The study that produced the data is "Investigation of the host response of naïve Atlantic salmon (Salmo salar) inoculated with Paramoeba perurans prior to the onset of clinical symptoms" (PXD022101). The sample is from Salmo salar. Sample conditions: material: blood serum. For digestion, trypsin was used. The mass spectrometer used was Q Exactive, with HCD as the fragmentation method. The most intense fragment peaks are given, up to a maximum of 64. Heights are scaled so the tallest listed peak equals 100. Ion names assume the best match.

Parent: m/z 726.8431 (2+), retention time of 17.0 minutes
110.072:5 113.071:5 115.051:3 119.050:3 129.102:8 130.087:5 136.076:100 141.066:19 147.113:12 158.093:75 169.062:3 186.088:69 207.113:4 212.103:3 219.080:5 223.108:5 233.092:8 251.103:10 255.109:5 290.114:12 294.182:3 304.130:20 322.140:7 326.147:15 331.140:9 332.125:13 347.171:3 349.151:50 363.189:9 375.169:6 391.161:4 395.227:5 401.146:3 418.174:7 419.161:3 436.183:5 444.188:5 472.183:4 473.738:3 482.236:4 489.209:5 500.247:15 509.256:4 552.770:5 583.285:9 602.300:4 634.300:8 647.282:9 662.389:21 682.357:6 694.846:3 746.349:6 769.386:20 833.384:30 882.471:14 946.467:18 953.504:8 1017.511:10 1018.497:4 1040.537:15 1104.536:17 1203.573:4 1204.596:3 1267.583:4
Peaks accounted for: imm. H 110.072; y1-H2O+ 129.102; y1-NH3+ 130.087; imm. Y 136.076; y1+ 147.113; a2+ 158.093; b2-NH3+ 169.062; b2+ 186.088; internal-YS-CO 223.108; internal-YS-H2O 233.092; internal-YS 251.103; internal-AYS-H2O 304.130; internal-AYS 322.140; b3-H2O+ 331.140; b3-NH3+ 332.125; b3+ 349.151; y3+ 363.189; b4-H2O+ 418.174; b4-NH3+ 419.161; b4+ 436.183; y8++ 473.738; y4-H2O+ 482.236; b5-H2O+ 489.209; y4+ 500.247; y9++ 509.256; y10++ 552.770; y5-CH4SO+ 583.285; b6-H2O+ 602.300; y11++ 634.300; y5+ 647.282; y6-CH4SO+ 682.357; precursor-CH4SO++ 694.846; y6+ 746.349; y7-CH4SO+ 769.386; y7+ 833.384; y8-CH4SO+ 882.471; y8+ 946.467; y9-CH4SO+ 953.504; y9+ 1017.511; y10-CH4SO+ 1040.537; y10+ 1104.536
What it could be:
* NAYSALSVM[Oxidation]HSEK, near certain, 99%
PTMs: oxidation on M9; Bond coverage: 10 of 12; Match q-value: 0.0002; Species: Salmo salar; Measured neutral mass: 1451.672 Da